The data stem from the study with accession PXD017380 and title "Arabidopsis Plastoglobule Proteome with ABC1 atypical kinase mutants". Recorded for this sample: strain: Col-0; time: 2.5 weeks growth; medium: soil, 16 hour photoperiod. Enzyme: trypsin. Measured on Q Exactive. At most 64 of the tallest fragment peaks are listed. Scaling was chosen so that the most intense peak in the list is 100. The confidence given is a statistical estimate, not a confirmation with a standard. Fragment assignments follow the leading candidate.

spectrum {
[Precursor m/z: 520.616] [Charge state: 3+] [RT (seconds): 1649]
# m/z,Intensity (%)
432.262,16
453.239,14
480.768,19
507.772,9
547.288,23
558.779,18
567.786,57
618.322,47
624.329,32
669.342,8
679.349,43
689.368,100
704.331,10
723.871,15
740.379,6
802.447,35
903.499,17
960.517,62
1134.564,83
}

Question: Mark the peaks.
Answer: {"y3+": 432.262, "y4+": 547.288, "y5+": 618.322, "y6+": 689.368, "y7+": 802.447, "y8+": 903.499, "y9+": 960.517, "y9++": 480.768, "y10+": 1134.564, "y10++": 567.786, "y11++": 624.329, "y13++": 723.871, "y10-H2O++": 558.779, "y12-H2O++": 679.349, "b7-H2O+": 740.379}

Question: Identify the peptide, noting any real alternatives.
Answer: LAQIC(pam)GTIAADEKR 0.90